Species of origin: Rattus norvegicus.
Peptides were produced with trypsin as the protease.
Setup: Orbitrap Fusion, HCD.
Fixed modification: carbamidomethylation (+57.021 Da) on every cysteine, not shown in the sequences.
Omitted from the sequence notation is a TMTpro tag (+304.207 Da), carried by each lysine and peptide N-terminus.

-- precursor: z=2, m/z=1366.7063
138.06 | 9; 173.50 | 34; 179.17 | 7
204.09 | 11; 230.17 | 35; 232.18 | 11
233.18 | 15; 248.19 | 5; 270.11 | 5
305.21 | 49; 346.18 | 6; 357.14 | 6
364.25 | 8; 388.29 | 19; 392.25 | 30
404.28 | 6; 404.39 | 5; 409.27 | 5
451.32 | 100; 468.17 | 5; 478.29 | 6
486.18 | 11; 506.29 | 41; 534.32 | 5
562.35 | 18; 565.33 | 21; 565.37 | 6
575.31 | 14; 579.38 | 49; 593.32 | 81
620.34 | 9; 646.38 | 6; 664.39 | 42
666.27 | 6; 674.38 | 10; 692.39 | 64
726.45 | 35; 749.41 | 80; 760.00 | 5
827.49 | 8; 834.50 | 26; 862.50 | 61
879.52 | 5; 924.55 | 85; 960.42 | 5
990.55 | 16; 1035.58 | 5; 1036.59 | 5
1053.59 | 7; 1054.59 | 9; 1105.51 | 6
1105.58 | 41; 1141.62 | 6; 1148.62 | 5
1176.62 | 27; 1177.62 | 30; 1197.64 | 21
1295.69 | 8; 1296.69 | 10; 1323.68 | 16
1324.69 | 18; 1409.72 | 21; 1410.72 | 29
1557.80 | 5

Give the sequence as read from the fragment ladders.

With a charge of 2+, the precursor at m/z 1366.7063 amounts to 2731.398 Da as a neutral molecule.

In the y series, reading runs from the C-terminus and begins at water plus a proton (19.018):
y1 451.32: +432.30 = K(+304.21)
y2 579.38: +128.06 = Q
y3 726.45: +147.07 = F
y4 827.49: +101.04 = T
y5 924.55: +97.06 = P
y6 1053.59: +129.04 = E
y8 1197.64: +144.05 = a gap consistent with G + S
y10 1409.72: +212.08 = a gap consistent with D + P
Intact peptide (MH+) less the final y ion: 1322.69 = a gap of unknown composition

Beginning at a proton (1.007), read the b ions from the N-terminus:
b1 392.25: +391.24 = S with the terminal +304.21
b2 506.29: +114.04 = N
b3 593.32: +87.03 = S
b4 692.39: +99.07 = V
b5 749.41: +57.02 = G
b6 862.50: +113.09 = L/I
b7 990.55: +128.05 = Q
b8 1105.58: +115.03 = D
b9 1176.62: +71.04 = A
b10 1323.68: +147.06 = F

Result: SNSVGLQDAF(212.08 Da)(144.05 Da)EPTFQK, incomplete where a mass is shown. L is written for L/I.

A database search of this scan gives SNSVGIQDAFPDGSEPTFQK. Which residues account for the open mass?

Gap 212.08 -> PD (212.080)
Gap 144.05 -> GS (144.053)
Total: 2731.395 Da calculated, 2731.398 Da from the precursor.

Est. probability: 99%
Fragment matches:
m/z 270.11: internal PDG
m/z 305.21: cleaved tag
m/z 346.18: internal PTF
m/z 357.14: internal PDGS
m/z 364.25: a1
m/z 392.25: b1
m/z 451.32: y1
m/z 478.29: a2
m/z 486.18: internal PDGSE
m/z 506.29: b2
m/z 562.35: y2-NH3
m/z 565.33: a3
m/z 575.31: b3-H2O
m/z 579.38: y2
m/z 593.32: b3
m/z 664.39: a4
m/z 674.38: b4-H2O
m/z 692.39: b4
m/z 726.45: y3
m/z 749.41: b5
m/z 827.49: y4
m/z 834.50: a6
m/z 862.50: b6
m/z 924.55: y5
m/z 990.55: b7
m/z 1035.58: y6-H2O
m/z 1053.59: y6
m/z 1054.59: y6 iso1
m/z 1105.58: b8
m/z 1148.62: a9
m/z 1176.62: b9
m/z 1177.62: b9 iso1
m/z 1197.64: y8
m/z 1295.69: a10
m/z 1296.69: a10 iso1
m/z 1323.68: b10
m/z 1324.69: b10 iso1
m/z 1409.72: y10
m/z 1410.72: y10 iso1